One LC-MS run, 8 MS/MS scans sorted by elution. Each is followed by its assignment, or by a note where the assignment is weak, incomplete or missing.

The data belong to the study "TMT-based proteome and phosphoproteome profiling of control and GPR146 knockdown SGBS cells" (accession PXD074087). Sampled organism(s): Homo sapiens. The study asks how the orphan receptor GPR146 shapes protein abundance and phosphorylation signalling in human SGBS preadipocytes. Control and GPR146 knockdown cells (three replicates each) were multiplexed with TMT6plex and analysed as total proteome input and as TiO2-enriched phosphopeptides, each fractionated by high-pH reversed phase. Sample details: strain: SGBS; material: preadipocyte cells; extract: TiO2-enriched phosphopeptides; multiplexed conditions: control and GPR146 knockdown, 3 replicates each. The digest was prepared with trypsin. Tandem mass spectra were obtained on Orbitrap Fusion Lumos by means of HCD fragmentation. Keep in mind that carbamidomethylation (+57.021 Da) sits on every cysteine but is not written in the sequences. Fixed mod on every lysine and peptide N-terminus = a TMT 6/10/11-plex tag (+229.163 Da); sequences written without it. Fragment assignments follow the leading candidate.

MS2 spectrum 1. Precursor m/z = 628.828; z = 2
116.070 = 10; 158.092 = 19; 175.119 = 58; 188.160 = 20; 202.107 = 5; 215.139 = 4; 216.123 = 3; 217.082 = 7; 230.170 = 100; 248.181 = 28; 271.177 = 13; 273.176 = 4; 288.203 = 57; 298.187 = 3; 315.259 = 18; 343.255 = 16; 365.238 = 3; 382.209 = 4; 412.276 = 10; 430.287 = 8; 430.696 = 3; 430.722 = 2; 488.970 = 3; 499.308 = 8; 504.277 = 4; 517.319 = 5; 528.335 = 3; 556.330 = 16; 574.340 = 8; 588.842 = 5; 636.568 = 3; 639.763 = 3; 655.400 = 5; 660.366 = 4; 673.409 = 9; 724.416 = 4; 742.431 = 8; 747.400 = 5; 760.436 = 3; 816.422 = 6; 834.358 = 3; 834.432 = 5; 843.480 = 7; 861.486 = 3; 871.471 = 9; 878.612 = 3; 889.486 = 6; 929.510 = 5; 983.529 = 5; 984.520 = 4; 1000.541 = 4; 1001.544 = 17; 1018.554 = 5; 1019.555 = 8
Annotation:
| m/z | ion |
|---|---|
| 175.119 | y1 +R |
| 288.203 | y2 +I |
| 504.277 | y4 +SE |
| 660.366 | y6 +GV |
| 747.400 | y7 +S |
| 343.255 | b1 +L |
| 158.092 | y1-NH3 |
| 271.177 | y2-NH3 |
| 816.422 | y8-H3PO4 |
| 412.276 | b2-H3PO4 |
| 499.308 | b3-H3PO4 |
| 556.330 | b4-H3PO4 |
| 655.400 | b5-H3PO4 |
| 742.431 | b6-H3PO4 |
| 871.471 | b7-H3PO4 |
| 315.259 | a1 |
| 217.082 | int(SE) |
| 230.170 | cleaved tag |
Likeliest peptide: LS[+79.9663]SGVSEIR
Confidence: 60%
Competing matches: LSS[+79.9663]GVSEIR (confidence 30%); LSSGVS[+79.9663]EIR (confidence 5%)
Source protein: Heat shock protein beta-1 (HSPB1, P04792)

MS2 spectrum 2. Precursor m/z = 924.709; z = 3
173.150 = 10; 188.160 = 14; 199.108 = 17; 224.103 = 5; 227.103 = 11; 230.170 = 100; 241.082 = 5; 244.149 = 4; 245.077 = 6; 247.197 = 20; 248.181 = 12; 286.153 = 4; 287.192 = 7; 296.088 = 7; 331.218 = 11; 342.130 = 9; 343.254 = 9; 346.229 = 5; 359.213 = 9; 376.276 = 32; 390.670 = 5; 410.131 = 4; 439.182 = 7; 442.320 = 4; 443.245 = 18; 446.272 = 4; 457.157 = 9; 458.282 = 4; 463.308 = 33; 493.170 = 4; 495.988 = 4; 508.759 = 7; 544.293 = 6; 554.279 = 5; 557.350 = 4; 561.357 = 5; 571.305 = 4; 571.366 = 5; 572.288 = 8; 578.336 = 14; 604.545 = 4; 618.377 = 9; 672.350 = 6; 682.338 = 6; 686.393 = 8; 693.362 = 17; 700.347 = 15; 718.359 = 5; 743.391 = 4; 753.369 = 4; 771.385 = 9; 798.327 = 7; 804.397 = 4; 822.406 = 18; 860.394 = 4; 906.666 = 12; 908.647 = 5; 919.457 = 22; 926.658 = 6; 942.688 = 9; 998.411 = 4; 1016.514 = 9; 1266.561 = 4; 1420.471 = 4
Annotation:
| m/z | ion |
|---|---|
| 376.276 | y1 +K |
| 463.308 | y2 +S |
| 578.336 | y3 +D |
| 693.362 | y4 +D |
| 822.406 | y5 +E |
| 919.457 | y6 +P |
| 1016.514 | y7 +P |
| 508.759 | y7^2 |
| 287.192 | b1 +G |
| 798.327 | b5 |
| 998.411 | b7 +AE |
| 804.397 | y5-H2O |
| 443.245 | b3-H3PO4 |
| 572.288 | b4-H3PO4 |
| 700.347 | b5-H3PO4 |
| 771.385 | b6-H3PO4 |
| 346.229 | a2 |
| 342.130 | int(PED) |
| 439.182 | int(PPED) |
| 457.157 | int(PEDD) |
| 230.170 | cleaved tag |
Likeliest peptide: GSS[+79.9663]EQAES[+79.9663]DNM[+15.9949]DVPPEDDSK at M+1
Confidence: 65%
Competing matches: GS[+79.9663]SEQAES[+79.9663]DNM[+15.9949]DVPPEDDSK at M+1 (confidence 35%)
Source protein: Interleukin enhancer-binding factor 3 (ILF3, Q12906)

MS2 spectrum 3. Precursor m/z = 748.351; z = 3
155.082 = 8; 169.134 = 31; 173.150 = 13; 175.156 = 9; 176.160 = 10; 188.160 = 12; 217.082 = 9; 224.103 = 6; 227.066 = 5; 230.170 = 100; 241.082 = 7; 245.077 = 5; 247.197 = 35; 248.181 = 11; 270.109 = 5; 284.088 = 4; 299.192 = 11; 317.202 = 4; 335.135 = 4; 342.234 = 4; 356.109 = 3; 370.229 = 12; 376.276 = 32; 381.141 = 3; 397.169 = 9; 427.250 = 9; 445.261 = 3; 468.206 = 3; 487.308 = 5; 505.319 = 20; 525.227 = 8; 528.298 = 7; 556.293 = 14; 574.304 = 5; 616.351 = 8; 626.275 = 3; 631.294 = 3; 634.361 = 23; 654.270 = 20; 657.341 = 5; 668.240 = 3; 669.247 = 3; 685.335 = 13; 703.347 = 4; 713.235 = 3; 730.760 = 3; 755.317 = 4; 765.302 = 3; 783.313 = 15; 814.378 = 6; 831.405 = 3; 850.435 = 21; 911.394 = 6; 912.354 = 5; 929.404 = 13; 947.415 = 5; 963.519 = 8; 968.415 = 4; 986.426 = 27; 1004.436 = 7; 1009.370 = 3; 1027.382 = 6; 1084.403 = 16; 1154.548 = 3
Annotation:
| m/z | ion |
|---|---|
| 376.276 | y1 +K |
| 397.169 | b1 +S[+79.9663] |
| 468.206 | b2 +A |
| 525.227 | b3 +G |
| 654.270 | b4 +E |
| 783.313 | b5 +E |
| 912.354 | b6 +E |
| 1027.382 | b7 +D |
| 1084.403 | b8 +G |
| 487.308 | y2-NH3 |
| 616.351 | y3-NH3 |
| 657.341 | y10-NH3^2 |
| 370.229 | b2-H3PO4 |
| 427.250 | b3-H3PO4 |
| 556.293 | b4-H3PO4 |
| 685.335 | b5-H3PO4 |
| 765.302 | b5-H2O |
| 814.378 | b6-H3PO4 |
| 929.404 | b7-H3PO4 |
| 1009.370 | b7-H2O |
| 986.426 | b8-H3PO4 |
| 626.275 | a4 |
| 755.317 | a5 |
| 270.109 | int(DGP) |
| 230.170 | cleaved tag |
Likeliest peptide: S[+79.9663]AGEEEDGPVLTDEQK at M+1
Confidence: 90%
Competing matches: none
Source protein: ADP-ribosylation factor-like protein 6-interacting protein 4 (ARL6IP4, Q66PJ3)

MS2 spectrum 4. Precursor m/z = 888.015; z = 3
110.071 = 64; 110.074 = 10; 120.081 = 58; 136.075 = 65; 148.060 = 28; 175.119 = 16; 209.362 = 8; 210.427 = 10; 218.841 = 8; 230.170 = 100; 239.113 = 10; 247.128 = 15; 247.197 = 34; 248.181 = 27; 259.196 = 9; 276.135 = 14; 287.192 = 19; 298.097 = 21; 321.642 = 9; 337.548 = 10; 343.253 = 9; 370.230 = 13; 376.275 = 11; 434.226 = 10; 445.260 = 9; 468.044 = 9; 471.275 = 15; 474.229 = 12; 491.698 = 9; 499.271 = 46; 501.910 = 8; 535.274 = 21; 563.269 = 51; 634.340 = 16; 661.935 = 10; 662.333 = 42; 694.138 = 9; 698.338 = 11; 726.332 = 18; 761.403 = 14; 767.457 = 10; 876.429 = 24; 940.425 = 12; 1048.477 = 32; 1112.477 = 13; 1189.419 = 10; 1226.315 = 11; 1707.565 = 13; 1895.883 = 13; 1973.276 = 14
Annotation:
| m/z | ion |
|---|---|
| 148.060 | y1 +E |
| 247.128 | y2 +V |
| 287.192 | b1 +G |
| 434.226 | b2 +M[+15.9949] |
| 563.269 | b3 +E |
| 726.332 | b4 +Y |
| 940.425 | b6 +VD |
| 1112.477 | b8 +GD |
| 370.230 | b2-CH4SO |
| 499.271 | b3-CH4SO |
| 662.333 | b4-CH4SO |
| 761.403 | b5-CH4SO |
| 876.429 | b6-CH4SO |
| 1048.477 | b8-CH4SO |
| 259.196 | a1 |
| 535.274 | a3 |
| 698.338 | a4 |
| 110.071 | imm. H |
| 120.081 | imm. F |
| 136.075 | imm. Y |
| 230.170 | cleaved tag |
Likeliest peptide: GM[+15.9949]EYVDGDFQCHTFDS[+79.9663]SNVE
Confidence: 35%
Competing matches: GM[+15.9949]EYVDGDFQCHTFDSS[+79.9663]NVE (confidence 35%); GM[+15.9949]EYVDGDFQCHT[+79.9663]FDSSNVE (confidence 20%)
Source protein: Insulin-like growth factor-binding protein 5 (IGFBP5, P24593)

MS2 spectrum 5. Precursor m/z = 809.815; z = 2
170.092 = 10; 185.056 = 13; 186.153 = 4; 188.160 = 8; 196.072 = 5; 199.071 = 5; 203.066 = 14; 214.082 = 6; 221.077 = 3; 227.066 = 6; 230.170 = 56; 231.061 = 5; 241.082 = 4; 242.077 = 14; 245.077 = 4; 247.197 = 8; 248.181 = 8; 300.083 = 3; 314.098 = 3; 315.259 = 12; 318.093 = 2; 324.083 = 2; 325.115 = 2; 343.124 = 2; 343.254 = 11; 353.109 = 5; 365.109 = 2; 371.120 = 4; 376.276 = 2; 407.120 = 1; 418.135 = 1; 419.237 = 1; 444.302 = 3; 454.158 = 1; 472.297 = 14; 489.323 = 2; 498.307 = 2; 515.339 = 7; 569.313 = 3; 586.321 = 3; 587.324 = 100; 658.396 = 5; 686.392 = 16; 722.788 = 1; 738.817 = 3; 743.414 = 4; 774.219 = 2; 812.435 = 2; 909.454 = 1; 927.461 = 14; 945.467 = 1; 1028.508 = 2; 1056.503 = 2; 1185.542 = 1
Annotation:
| m/z | ion |
|---|---|
| 221.077 | y2 +DS |
| 343.254 | b1 +I |
| 472.297 | b2 +E |
| 587.324 | b3 +D |
| 686.392 | b4 +V |
| 743.414 | b5 +G |
| 203.066 | y2-H2O |
| 318.093 | y3-H2O |
| 569.313 | b3-H2O |
| 812.435 | b6-H3PO4 |
| 927.461 | b7-H3PO4 |
| 1056.503 | b8-H3PO4 |
| 1185.542 | b9-H3PO4 |
| 315.259 | a1 |
| 444.302 | a2 |
| 658.396 | a4 |
| 227.066 | int(ED-H2O) |
| 231.061 | int(DD) |
| 245.077 | int(ED) |
| 230.170 | cleaved tag |
Likeliest peptide: IEDVGS[+79.9663]DEEDDS
Confidence: 95%
Competing matches: none

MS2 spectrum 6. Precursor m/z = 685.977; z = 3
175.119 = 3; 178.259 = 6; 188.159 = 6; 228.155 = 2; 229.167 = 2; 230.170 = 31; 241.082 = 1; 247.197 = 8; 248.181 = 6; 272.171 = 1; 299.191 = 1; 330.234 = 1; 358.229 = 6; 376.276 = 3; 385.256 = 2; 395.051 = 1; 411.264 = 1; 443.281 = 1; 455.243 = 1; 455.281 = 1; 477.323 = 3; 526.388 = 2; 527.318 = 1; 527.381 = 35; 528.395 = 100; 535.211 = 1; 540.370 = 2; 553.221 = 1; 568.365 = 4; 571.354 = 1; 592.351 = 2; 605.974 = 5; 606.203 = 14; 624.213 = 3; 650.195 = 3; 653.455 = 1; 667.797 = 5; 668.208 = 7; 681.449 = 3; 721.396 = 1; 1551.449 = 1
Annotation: none made
Likeliest peptide: unassigned

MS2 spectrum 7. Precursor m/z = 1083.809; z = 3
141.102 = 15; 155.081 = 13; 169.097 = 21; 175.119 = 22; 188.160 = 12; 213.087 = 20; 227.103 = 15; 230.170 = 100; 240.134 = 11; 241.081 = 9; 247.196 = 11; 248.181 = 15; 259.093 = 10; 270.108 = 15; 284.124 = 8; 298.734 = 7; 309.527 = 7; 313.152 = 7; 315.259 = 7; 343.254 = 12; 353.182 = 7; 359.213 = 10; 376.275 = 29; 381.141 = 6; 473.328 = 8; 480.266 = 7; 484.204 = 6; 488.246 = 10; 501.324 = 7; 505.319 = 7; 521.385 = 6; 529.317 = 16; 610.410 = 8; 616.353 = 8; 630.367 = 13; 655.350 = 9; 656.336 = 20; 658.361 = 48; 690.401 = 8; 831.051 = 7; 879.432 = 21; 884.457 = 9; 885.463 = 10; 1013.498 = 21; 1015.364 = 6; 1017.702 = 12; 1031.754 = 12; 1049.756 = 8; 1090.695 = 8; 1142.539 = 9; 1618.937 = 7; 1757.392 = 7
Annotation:
| m/z | ion |
|---|---|
| 175.119 | y1 +R |
| 488.246 | y4 +PSQ[+0.9840] |
| 656.336 | y6 +PA |
| 343.254 | b1 +L |
| 529.317 | b3 +GE |
| 658.361 | b4 +E |
| 884.457 | b6 +PE |
| 1013.498 | b7 +E |
| 1142.539 | b8 +E |
| 879.432 | y9-H3PO4 |
| 315.259 | a1 |
| 501.324 | a3 |
| 630.367 | a4 |
| 240.134 | int(APA) |
| 270.108 | int(GPD) |
| 284.124 | int(PDA) |
| 353.182 | int(PAPS) |
| 230.170 | cleaved tag |
| 885.463 | b6+i |
Likeliest peptide: LGEEPEEEAQGPDAPAAAS[+79.9663]LPGS[+79.9663]PAPSQ[+0.9840]R at M+1
Confidence: 90%
Competing matches: none
Source protein: Formin-2 (FMN2, Q9NZ56)

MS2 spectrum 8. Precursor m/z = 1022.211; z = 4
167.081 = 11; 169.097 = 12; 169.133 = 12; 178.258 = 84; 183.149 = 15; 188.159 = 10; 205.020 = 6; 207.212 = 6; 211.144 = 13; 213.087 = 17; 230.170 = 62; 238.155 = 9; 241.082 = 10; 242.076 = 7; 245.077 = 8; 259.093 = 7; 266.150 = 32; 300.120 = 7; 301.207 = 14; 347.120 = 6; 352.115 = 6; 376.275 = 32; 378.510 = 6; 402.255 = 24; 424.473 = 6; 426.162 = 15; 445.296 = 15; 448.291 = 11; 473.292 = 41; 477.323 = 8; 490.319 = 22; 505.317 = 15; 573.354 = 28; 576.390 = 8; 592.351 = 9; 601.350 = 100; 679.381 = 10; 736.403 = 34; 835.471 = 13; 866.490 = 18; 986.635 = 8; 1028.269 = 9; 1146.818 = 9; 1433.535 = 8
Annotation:
| m/z | ion |
|---|---|
| 376.275 | y1 +K |
| 505.317 | y2 +E |
| 592.351 | y3 +S |
| 679.381 | y4 +S |
| 736.403 | y5 +G |
| 835.471 | y6 +V |
| 301.207 | b1 +A |
| 402.255 | b2 +T |
| 473.292 | b3 +A |
| 601.350 | b4 +Q |
| 866.490 | b7 +PPA |
| 445.296 | a3 |
| 573.354 | a4 |
| 169.097 | int(PA) |
| 183.149 | int(PL-CO) |
| 211.144 | int(PL) |
| 213.087 | int(PD) |
| 241.082 | int(EE-H2O) |
| 245.077 | int(ED) |
| 259.093 | int(EE) |
| 266.150 | int(PPA) |
| 300.120 | int(PDS) |
| 347.120 | int(DSGS) |
| 230.170 | cleaved tag |
Likeliest peptide: ATAQPPAPLS[+79.9663]PDSGSPSPDSGSAS[+79.9663]PVEEEDVGSSEK at M+1
Confidence: 15%
Competing matches: ATAQPPAPLS[+79.9663]PDSGS[+79.9663]PSPDSGSASPVEEEDVGSSEK at M+1 (confidence 15%); ATAQPPAPLS[+79.9663]PDSGSPS[+79.9663]PDSGSASPVEEEDVGSSEK at M+1 (confidence 15%); ATAQPPAPLSPDSGS[+79.9663]PSPDSGSAS[+79.9663]PVEEEDVGSSEK at M+1 (confidence 5%)